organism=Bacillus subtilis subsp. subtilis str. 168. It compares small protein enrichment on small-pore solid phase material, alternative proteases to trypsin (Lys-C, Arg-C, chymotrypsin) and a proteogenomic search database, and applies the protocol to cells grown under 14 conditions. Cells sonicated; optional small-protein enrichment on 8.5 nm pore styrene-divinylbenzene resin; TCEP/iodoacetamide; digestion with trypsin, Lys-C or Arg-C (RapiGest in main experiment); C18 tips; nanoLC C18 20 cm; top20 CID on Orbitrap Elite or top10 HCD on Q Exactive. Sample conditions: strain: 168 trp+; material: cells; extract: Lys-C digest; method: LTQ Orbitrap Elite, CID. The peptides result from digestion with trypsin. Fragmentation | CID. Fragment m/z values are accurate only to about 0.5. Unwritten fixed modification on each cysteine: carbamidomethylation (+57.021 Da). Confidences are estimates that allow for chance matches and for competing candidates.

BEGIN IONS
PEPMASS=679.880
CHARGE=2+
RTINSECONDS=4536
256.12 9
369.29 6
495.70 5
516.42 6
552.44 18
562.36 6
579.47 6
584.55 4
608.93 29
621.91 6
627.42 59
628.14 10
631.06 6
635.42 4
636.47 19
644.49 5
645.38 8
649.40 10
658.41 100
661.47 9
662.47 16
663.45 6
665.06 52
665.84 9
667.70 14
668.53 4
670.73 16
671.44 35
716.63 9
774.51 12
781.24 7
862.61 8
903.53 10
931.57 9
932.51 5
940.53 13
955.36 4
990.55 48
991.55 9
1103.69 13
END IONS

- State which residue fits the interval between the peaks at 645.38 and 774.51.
  Gap: 129.13 | Match: glutamate (E) | Residue mass: 129.04

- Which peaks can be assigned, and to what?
  627.42 y5-H2O | 990.55 y8 | 608.93 y10++ | 552.44 y9++ | 670.73 parent-H2O++ | 1103.69 y9 | 774.51 y6 | 903.53 y7 | 256.12 b2 | 991.55 y8 13C | 645.38 y5 | 369.29 b3 | 516.42 y4 | 495.70 y8++

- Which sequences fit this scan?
  [Carbamyl]-VLISEEEIQKK
Estimated confidence: fairly confident

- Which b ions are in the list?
  b2 and b3.

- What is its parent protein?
  Hypoxanthine-guanine phosphoribosyltransferase (hprT, P37472), residues 9 to 19.

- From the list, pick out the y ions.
  y4, y5, y6, y7, y8, y9 and y10.

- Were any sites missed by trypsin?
  Count: 1. Location: after K10.